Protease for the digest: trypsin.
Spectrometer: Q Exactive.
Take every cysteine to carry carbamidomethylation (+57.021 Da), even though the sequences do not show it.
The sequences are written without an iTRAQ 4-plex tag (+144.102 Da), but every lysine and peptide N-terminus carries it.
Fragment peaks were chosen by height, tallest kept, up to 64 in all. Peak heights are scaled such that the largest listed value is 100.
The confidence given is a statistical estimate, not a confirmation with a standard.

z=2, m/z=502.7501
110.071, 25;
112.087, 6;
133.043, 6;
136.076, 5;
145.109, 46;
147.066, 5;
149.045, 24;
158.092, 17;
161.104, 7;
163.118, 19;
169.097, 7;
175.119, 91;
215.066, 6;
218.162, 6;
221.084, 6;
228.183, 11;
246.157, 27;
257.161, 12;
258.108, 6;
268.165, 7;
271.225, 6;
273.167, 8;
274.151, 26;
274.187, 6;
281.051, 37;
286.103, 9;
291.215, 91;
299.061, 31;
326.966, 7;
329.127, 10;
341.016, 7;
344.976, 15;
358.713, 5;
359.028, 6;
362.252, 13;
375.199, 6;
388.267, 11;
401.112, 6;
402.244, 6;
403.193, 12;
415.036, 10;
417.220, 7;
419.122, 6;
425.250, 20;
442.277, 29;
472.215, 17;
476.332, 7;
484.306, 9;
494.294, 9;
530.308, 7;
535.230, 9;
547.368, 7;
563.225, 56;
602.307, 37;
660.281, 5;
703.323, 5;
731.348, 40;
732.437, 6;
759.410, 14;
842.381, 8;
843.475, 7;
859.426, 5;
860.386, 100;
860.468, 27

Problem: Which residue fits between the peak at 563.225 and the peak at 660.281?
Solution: Observed 97.056, residue mass 97.053, matched to proline (P).

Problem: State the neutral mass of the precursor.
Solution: It is 1003.486 Da, since (m/z − 1.00728) × 2 gives that value.

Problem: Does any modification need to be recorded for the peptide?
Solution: No, none to report.

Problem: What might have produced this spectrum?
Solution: EECPAVR, very strong, 99%

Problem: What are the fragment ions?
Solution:
175.119	y(1)
563.225	b(3)
145.109	intact tag
731.348	y(6)
602.307	y(5)
442.277	y(4)
246.157	a(1)
274.151	b(1)
425.250	y(4)-NH3
158.092	y(1)-NH3
403.193	b(2)
257.161	y(2)-NH3
329.127	internal CPA
535.230	a(3)
268.165	internal PAV
375.199	a(2)
274.187	y(2)
133.043	immonium C(cam)
112.087	immonium R-NH3
660.281	b(4)

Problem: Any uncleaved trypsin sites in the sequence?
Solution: No missed sites.